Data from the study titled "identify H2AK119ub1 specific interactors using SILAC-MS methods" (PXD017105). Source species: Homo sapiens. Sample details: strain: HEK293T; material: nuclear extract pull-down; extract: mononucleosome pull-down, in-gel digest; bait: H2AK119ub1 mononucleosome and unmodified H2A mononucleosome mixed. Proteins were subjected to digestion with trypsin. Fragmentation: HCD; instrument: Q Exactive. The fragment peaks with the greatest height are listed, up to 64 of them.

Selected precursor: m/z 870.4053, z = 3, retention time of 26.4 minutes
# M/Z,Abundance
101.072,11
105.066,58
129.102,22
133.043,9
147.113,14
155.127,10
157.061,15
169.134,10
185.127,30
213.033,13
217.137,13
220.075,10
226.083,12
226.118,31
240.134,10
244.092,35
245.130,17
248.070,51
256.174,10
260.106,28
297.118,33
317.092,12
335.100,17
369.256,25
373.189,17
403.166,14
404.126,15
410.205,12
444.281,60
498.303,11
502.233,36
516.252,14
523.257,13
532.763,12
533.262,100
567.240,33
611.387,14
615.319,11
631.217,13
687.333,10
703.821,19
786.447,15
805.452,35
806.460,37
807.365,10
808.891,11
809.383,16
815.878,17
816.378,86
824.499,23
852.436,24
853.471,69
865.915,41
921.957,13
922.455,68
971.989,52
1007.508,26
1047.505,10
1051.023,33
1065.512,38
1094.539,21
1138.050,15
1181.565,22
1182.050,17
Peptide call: SC[+57.0215]SSSSAVIVPQPEDPDR[+10.0083]ANTSER[+10.0083]
Conf.: 99%
Mods: carbamidomethylation on C2, a heavy SILAC label on R18 and a heavy SILAC label on R24; Molecular formula: C91[13C]12H169N25[15N]8O43S; Error: +0.1 ppm; Explained intensity: 48%; Bonds covered: 13 of 23; From protein: E3 ubiquitin-protein ligase TRIP12 (TRIP12, Q14669); Location: 34-57; Species: Homo sapiens
Fragment annotation:
y9++	533.26
y14++	816.38
y16++	922.46
y17++	971.99
b2	248.07
y15++	865.92
y9	1065.51
int PQPED	567.24
y19++	1051.02
int PQ	226.12
y1	185.13
y18++	1007.51
y22++	1181.57
y20++	1094.54
y12++	703.82
b3	335.10
y21++	1138.05
b4-H2O	404.13
b3-H2O	317.09
immonium Q	101.07
a2	220.08
y6	687.33
y9-H2O	1047.51
y14-H2O++	807.37
immonium C(cam)	133.04